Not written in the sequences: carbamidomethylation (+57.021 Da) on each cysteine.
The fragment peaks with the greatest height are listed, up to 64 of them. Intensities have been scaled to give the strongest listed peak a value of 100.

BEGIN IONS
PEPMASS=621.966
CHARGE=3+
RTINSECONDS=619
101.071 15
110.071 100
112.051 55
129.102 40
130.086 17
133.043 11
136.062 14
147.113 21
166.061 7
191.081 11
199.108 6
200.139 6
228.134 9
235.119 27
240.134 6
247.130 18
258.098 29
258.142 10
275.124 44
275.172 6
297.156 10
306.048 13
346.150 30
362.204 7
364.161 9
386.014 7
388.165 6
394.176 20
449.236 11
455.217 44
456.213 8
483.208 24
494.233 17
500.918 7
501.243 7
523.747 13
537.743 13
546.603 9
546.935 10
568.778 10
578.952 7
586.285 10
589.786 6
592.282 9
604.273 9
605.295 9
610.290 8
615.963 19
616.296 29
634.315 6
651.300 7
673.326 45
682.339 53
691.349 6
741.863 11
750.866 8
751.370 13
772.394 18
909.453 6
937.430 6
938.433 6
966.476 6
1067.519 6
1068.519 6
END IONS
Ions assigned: 101.071 = Imm-Q, 110.071 = Imm-H, 129.102 = y1-H2O, 130.086 = y1-NH3, 147.113 = y1, 199.108 = a2, 235.119 = internal PH, 247.130 = internal HH-CO, 258.142 = y2-NH3, 275.124 = internal HH, 275.172 = y2, 297.156 = internal PAQ, 346.150 = b3-H2O, 362.204 = y3, 364.161 = b3, 449.236 = y4, 483.208 = b4-H2O, 500.918 = y14(3+), 537.743 = b10-H2O(2+), 546.603 = y15(3+), 546.935 = y15(3+) isotope, 578.952 = y16(3+), 589.786 = y11-NH3(2+), 592.282 = internal PAQTGH, 615.963 = prec-H2O(3+), 616.296 = prec-NH3(3+), 651.300 = b6-H2O, 673.326 = y6, 682.339 = y13(2+), 741.863 = y14-H2O(2+), 750.866 = y14(2+), 751.370 = y14(2+) isotope, 772.394 = y7, 909.453 = y8, 937.430 = b9-H2O, 938.433 = b9-H2O isotope, 966.476 = y9, 1067.519 = y10, 1068.519 = y10 isotope
Suggested sequence: EPHHPAQTGHVSHSSQK
How sure: 0.99
Mods: none | Formula: C78H118N28O26 | Monoisotopic mass: 1862.8772 Da | Intensity explained: 67% | Order not shown by the fragments: P5-Q7, S12-H13

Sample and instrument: The biological material was derived from Homo sapiens. Fragmentation by HCD.